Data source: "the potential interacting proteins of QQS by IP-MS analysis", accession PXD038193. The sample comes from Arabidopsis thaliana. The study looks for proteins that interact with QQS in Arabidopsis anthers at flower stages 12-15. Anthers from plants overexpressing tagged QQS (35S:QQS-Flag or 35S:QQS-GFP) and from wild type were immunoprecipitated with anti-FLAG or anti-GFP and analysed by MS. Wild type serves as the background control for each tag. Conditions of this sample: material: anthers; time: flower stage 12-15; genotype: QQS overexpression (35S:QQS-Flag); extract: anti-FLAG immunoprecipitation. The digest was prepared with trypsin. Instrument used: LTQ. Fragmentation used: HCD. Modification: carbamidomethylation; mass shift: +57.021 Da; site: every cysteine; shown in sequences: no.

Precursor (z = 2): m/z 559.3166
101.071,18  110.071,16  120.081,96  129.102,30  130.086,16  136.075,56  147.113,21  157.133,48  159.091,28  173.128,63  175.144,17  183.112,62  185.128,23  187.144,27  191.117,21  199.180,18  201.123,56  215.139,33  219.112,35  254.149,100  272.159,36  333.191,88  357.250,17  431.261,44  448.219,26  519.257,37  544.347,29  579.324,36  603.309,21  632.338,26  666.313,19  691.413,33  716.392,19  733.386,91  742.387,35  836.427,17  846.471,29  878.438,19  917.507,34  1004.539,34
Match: LSAITIADWK 99%
Mods: none
Precursor error: +0.7 ppm
Cleavages seen: 9 of 9
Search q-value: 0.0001
Order not shown by the fragments: none
Ion assignments:
y1-H2O	129.102
y1-NH3	130.086
y1	147.113
AI-CO internal	157.133
imm(W)	159.091
a2	173.128
b2-H2O	183.112
AI internal	185.128
IT-CO internal	187.144
b2	201.123
IT internal	215.139
b3-H2O	254.149
b3	272.159
y2	333.191
y3	448.219
y4	519.257
y5	632.338
y6	733.386
y7	846.471
y8	917.507
y9	1004.539